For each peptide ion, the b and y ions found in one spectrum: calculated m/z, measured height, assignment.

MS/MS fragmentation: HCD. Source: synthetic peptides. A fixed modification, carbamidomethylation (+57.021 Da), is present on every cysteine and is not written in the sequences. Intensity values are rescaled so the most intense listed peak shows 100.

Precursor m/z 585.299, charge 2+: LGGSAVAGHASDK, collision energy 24
* 147.113:17 y1
* 171.113:17 b2
* 315.166:22 b4
* 349.172:20 y3
* 386.203:29 b5
* 420.209:13 y4
* 471.736:16 y10(2+)
* 485.272:29 b6
* 500.246:55 y11(2+)
* 528.757:67 y12(2+)
* 557.268:11 y5
* 614.289:57 y6
* 685.326:100 y7
* 784.395:58 y8
* 855.432:47 y9
* 999.485:21 y11
* 1023.485:17 b12
* 1056.507:17 y12

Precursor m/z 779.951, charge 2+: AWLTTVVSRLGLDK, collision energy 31
* 147.113:41 y1
* 258.124:100 b2
* 262.140:12 y2
* 371.208:26 b3
* 432.245:10 y4
* 472.255:15 b4
* 594.851:18 y11(2+)
* 651.393:37 y12(2+)
* 771.440:27 b7
* 788.462:26 y7
* 887.531:38 y8
* 986.599:14 y9
* 1087.647:25 y10
* 1188.695:47 y11
* 1301.779:15 y12

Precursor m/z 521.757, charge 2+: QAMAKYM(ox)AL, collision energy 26
* 132.102:49 y1
* 200.103:38 b2
* 203.139:53 y2
* 331.143:16 b3
* 350.174:11 y3
* 402.181:4 b4
* 420.691:2 b7(2+)
* 422.209:21 y7(2+)
* 456.209:24 b8(2+)
* 641.333:46 y5
* 693.339:2 b6
* 712.370:80 y6
* 840.374:5 b7
* 843.410:100 y7
* 911.411:4 b8
* 914.447:23 y8

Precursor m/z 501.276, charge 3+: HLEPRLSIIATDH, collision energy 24
* 156.077:81 y1
* 251.150:38 b2
* 380.193:31 b3
* 561.817:100 y10(2+)
* 626.338:65 y11(2+)
* 673.875:91 b12(2+)
* 682.880:62 y12(2+)

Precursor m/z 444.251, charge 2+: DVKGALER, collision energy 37
* 175.119:22 y1
* 215.103:2 b2
* 244.645:1 y4(2+)
* 304.162:3 y2
* 337.203:17 y6(2+)
* 343.198:1 b3
* 386.737:1 y7(2+)
* 400.219:4 b4
* 417.246:5 y3
* 471.256:1 b5
* 488.283:10 y4
* 545.304:100 y5
* 584.340:1 b6
* 673.399:28 y6
* 713.383:1 b7
* 772.468:1 y7

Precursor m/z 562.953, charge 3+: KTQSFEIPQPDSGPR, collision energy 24
* 175.119:1 y1
* 230.150:1 b2
* 272.172:1 y2
* 296.658:1 b5(2+)
* 314.656:26 y6(2+)
* 329.193:1 y3
* 358.208:1 b3
* 361.179:3 b6(2+)
* 378.685:1 y7(2+)
* 416.225:10 y4
* 417.721:3 b7(2+)
* 427.212:93 y8(2+)
* 445.241:1 b4
* 466.248:5 b8(2+)
* 483.754:3 y9(2+)
* 530.277:4 b9(2+)
* 531.252:3 y5
* 578.803:1 b10(2+)
* 592.309:3 b5
* 628.305:100 y6
* 721.352:32 b6
* 756.363:6 y7
* 834.436:81 b7
* 853.416:29 y8
* 931.488:1 b8
* 966.500:1 y9
* 1059.547:7 b9

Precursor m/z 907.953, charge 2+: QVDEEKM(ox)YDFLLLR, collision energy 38
* 175.119:52 y1
* 228.134:12 b2
* 288.203:17 y2
* 343.161:9 b3
* 401.287:20 y3
* 472.204:6 b4
* 514.371:13 y4
* 601.246:4 b5
* 607.834:2 y9(2+)
* 661.440:100 y5
* 729.341:2 b6
* 776.466:27 y6
* 794.390:3 y12(2+)
* 939.530:59 y7
* 1086.565:10 y8
* 1214.660:3 y9

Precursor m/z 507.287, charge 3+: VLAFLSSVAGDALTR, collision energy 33
* 175.119:20 y1
* 213.160:25 b2
* 276.167:15 y2
* 284.197:17 b3
* 389.251:21 y3
* 431.265:13 b4
* 460.288:52 y4
* 544.349:9 b5
* 575.315:27 y5
* 632.336:100 y6
* 703.373:88 y7
* 802.442:6 y8
* 889.474:9 y9
* 976.506:10 y10
* 1089.590:5 y11